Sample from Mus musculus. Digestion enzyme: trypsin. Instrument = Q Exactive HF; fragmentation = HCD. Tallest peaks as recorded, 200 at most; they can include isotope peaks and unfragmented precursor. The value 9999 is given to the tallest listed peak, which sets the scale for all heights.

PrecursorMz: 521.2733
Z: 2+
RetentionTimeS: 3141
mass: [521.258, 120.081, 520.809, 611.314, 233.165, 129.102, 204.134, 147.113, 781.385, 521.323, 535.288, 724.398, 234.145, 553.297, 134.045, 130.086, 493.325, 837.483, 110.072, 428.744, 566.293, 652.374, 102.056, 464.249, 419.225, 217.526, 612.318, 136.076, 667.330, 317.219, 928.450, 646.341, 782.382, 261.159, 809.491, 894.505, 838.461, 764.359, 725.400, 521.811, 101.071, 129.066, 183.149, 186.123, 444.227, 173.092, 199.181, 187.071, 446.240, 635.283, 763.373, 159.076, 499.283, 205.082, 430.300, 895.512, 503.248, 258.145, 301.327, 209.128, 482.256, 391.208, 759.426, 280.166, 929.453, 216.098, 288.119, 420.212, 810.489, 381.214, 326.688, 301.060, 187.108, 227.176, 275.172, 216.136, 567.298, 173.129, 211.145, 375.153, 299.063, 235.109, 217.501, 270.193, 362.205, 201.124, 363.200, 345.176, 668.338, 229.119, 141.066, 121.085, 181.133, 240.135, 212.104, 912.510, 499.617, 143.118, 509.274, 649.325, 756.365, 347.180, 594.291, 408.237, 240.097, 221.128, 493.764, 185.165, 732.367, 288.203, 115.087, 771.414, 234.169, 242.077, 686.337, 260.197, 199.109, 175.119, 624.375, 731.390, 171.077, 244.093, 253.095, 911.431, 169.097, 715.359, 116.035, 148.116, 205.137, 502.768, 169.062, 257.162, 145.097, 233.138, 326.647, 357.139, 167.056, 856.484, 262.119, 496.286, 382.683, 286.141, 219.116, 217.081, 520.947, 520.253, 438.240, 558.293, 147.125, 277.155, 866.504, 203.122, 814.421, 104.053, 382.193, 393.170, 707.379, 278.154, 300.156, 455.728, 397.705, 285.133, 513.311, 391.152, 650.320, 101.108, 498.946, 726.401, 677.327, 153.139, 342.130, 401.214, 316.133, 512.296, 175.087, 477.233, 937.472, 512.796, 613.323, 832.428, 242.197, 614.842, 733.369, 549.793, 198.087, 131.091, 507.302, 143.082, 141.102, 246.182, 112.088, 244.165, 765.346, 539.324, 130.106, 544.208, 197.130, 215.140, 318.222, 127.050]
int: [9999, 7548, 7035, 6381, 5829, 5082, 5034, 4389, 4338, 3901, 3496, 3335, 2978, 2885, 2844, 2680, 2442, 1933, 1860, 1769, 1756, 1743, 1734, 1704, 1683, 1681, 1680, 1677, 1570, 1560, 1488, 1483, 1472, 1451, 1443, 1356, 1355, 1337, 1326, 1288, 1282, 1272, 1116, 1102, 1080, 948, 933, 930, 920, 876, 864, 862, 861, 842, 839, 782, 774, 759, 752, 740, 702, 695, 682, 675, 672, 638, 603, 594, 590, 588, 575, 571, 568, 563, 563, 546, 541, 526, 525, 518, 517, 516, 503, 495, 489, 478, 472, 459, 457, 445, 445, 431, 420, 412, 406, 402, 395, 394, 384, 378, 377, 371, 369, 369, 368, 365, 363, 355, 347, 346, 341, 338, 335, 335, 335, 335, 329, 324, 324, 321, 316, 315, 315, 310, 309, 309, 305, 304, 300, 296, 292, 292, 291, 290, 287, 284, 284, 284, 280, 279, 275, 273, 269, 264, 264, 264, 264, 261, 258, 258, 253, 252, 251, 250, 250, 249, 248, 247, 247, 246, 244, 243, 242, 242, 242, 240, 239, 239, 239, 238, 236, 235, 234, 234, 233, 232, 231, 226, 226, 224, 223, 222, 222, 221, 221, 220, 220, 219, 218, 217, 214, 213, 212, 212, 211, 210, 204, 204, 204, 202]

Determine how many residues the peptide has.
The peptide is 9 residues long.

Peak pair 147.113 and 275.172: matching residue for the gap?
The two peaks differ by 128.059; this matches glutamine (Q), residue mass 128.059.

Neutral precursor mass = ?
By the relation M = (m/z − 1.00728) × 2, M is 1040.532 Da.

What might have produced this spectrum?
LFNTFGSQK
ID confidence: confident, 99%

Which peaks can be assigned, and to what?
101.071 imm Q, 101.108 imm K, 120.081 imm F, 121.085 imm F isotope, 129.102 y1-H2O, 130.086 y1-NH3, 130.106 y1-H2O isotope, 131.091 y1-NH3 isotope, 147.113 y1, 148.116 y1 isotope, 233.165 a2, 234.169 a2 isotope, 257.162 y2-H2O, 258.145 y2-NH3, 261.159 b2, 275.172 y2, 345.176 y3-NH3, 362.205 y3, 382.193 y7-H2O++, 382.683 y7-NH3++, 401.214 y4-H2O, 419.225 y4, 455.728 y8-H2O++, 566.293 y5, 567.298 y5 isotope, 649.325 y6-H2O, 650.320 y6-NH3, 763.373 y7-H2O, 764.359 y7-NH3, 781.385 y7, 782.382 y7 isotope, 911.431 y8-NH3, 928.450 y8, 929.453 y8 isotope

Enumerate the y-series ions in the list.
y1, y2, y3, y4, y5, y7 and y8.